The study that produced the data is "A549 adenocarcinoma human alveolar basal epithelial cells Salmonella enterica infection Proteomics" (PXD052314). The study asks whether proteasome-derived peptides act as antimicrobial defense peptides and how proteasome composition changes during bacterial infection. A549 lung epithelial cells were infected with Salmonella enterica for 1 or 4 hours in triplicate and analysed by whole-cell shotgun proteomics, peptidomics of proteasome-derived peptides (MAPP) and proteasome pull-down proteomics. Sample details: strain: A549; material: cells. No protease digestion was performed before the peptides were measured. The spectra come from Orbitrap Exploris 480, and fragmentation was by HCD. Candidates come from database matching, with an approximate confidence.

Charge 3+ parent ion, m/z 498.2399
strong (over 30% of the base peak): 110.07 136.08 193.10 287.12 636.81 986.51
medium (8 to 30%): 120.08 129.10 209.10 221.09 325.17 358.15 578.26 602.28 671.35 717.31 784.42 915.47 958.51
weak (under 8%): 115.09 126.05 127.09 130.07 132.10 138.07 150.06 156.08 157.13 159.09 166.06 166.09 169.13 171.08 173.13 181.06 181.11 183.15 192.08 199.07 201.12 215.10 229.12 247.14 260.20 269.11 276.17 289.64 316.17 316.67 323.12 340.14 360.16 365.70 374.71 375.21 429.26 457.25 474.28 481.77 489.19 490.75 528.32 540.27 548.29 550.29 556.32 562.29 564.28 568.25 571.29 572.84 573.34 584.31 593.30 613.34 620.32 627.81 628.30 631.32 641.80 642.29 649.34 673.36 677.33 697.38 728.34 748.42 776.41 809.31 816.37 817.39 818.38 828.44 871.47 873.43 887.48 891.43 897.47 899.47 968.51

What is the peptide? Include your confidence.
GYSNRVVDLMAHM (confidence 0.99)

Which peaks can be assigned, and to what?
- Imm-H, 110.07
- Imm-Y, 136.08
- y1, 150.06
- int AH-CO, 181.11
- a2, 193.10
- int DL-CO, 201.12
- int AH, 209.10
- int VD, 215.10
- b2, 221.09
- int DL, 229.12
- y2-H2O, 269.11
- y2, 287.12
- b5++, 289.64
- int LMA, 316.17
- y3-H2O, 340.14
- int DLM, 360.16
- int SNRV, 457.25
- y4, 489.19
- b5, 578.26
- y10++, 593.30
- y5, 602.28
- y11-H2O++, 627.81
- y11-NH3++, 628.30
- y11++, 636.81
- a6, 649.34
- b6, 677.33
- y6, 717.31
- b7, 776.41
- y7, 816.37
- b8, 891.43
- b9-H2O, 986.51

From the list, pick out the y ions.
y1, y2, y4, y5, y6, y7, y10 and y11.